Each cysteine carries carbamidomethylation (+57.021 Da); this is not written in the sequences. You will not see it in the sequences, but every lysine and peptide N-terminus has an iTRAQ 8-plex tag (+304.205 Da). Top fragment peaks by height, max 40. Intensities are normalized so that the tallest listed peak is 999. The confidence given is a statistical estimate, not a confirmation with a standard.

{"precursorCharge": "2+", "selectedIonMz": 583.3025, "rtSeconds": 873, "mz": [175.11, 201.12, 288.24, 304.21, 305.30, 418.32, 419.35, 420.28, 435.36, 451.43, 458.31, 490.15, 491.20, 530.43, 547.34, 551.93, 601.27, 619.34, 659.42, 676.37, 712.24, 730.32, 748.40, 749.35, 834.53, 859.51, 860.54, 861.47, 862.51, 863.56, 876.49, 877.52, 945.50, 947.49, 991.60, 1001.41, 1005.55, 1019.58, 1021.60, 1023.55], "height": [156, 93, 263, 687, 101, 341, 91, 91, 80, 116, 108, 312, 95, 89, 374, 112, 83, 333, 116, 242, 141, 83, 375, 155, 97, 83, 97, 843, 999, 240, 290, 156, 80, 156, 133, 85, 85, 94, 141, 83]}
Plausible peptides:
1) LEEEADR | 45%
2) LEEGEER | 35%
Annotated peaks for the leading candidate:
  175.11 y1
  490.15 y4
  619.34 y5
  748.40 y6
  418.32 b1
  547.34 b2
  676.37 b3
  876.49 b5
  991.60 b6
  601.27 y5-H2O
  730.32 y6-H2O
  659.42 b3-NH3
  419.35 b1 iso1
  491.20 y4 iso1
  749.35 y6 iso1
  877.52 b5 iso1

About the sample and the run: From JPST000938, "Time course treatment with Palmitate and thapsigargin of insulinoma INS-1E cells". Source species: Rattus rattus. The protease here was trypsin. Run on LTQ Orbitrap Velos, fragmented with CID. MS2 resolution: low (0.5 m/z tolerance).